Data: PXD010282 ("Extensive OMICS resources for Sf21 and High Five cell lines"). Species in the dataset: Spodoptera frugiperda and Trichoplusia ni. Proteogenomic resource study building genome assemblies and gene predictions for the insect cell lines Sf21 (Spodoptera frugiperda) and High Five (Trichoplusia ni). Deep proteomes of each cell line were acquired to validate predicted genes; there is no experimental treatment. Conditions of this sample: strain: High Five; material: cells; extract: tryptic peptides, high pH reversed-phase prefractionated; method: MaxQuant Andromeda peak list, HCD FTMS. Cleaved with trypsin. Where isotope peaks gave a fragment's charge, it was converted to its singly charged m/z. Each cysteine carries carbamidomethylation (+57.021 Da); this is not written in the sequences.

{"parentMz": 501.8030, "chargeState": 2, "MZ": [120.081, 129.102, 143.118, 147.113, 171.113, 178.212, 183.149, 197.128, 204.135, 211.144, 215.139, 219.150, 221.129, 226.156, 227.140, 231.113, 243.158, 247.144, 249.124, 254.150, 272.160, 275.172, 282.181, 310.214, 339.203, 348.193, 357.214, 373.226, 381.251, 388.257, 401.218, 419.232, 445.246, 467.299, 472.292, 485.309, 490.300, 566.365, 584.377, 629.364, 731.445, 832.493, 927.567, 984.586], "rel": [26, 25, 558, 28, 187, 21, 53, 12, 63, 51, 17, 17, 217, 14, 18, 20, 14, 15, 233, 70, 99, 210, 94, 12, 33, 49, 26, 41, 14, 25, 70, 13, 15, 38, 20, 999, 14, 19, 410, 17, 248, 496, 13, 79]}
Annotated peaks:
- y1, 147.113
- y2, 204.135
- y3, 275.172
- y4, 388.257
- y5, 485.309
- y5^2, 243.158
- y6, 584.377
- y7, 731.445
- y8, 832.493
- b2, 171.113
- b3, 272.160
- b4, 419.232
- y1-H2O, 129.102
- y9-H2O, 927.567
- b3-H2O, 254.150
- b4-H2O, 401.218
- a2, 143.118
- internal-PI-CO, 183.149
- internal-VP, 197.128
- internal-PI, 211.144
- internal-IT, 215.139
- internal-FV-CO, 219.150
- internal-TF-CO, 221.129
- internal-TF-H2O, 231.113
- internal-FV, 247.144
- internal-TF, 249.124
- internal-PIA, 282.181
- internal-VPI, 310.214
- internal-PIAG, 339.203
- internal-TFV, 348.193
- internal-VPIA, 381.251
- internal-TFVP, 445.246
- immonium F, 120.081
Suggested sequence: GITFVPIAGK
Est. probability: 99%
PTMs: none | Molecular formula: C48H79N11O12 | Error: +0.5 ppm | Residues whose order the peaks leave open: G1-I2